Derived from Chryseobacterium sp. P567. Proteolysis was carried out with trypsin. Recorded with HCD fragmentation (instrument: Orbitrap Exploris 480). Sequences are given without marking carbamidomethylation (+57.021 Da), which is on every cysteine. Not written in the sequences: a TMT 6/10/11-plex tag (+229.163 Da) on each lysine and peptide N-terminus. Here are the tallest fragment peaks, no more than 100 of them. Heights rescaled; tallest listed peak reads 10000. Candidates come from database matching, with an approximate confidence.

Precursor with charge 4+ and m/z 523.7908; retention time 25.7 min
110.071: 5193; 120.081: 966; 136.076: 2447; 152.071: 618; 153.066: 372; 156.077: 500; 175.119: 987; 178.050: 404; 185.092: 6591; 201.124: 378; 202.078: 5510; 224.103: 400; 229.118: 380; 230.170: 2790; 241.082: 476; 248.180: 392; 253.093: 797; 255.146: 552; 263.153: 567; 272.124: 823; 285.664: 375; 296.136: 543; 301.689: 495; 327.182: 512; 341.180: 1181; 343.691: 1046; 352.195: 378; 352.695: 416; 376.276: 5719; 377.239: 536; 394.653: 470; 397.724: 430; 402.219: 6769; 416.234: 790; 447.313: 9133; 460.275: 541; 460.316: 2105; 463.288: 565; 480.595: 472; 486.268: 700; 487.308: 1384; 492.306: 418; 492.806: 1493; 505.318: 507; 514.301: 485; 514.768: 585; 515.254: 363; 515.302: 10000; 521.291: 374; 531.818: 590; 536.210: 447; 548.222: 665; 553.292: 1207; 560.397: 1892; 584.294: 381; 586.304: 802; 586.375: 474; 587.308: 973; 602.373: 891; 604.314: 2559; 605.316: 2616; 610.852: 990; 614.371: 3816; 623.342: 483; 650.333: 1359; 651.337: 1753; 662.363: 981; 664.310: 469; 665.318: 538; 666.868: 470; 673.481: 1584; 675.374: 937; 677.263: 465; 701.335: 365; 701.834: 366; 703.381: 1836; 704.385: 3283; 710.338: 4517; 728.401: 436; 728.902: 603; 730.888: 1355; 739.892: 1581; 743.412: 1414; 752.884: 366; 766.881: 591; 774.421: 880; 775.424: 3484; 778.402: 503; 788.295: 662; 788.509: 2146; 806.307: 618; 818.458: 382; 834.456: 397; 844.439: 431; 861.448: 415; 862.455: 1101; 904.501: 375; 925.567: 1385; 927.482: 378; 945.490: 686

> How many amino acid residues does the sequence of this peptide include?
Residues: 15.

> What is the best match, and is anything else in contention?
GDIVEQ[+0.9840]GTHHDLIAK
Estimated probability: 0.98
Also possible: none in contention

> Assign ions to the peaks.
110.071 -> H immonium | 201.124 -> int. DI-CO | 229.118 -> int. DI | 230.170 -> whole tag | 253.093 -> int. HD | 296.136 -> int. GTH | 376.276 -> y1 | 402.219 -> b2 | 447.313 -> y2 | 463.288 -> y6^2 | 487.308 -> a3 | 515.302 -> b3 | 531.818 -> y7^2 | 560.397 -> y3 | 584.294 -> b9^2 | 586.375 -> a4 | 610.852 -> y9^2 | 614.371 -> b4 | 673.481 -> y4 | 675.374 -> y10^2 | 701.335 -> b11-H2O^2 | 701.834 -> b11-H2O^2 13C | 710.338 -> b11^2 | 730.888 -> y11-H2O^2 | 739.892 -> y11^2 | 743.412 -> b5 | 766.881 -> b12^2 | 788.509 -> y5 | 925.567 -> y6

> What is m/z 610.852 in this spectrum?
Assignment for m/z 610.852: y9^2, i.e. the last 9 residues (GTHHDLIAK), charge 2+.

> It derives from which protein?
ABC transporter ATP-binding protein (EG352_16275, A0AAD0YYD1, Chryseobacterium indologenes), residues 584 to 598; the same sequence is also encoded elsewhere (other genes: 3).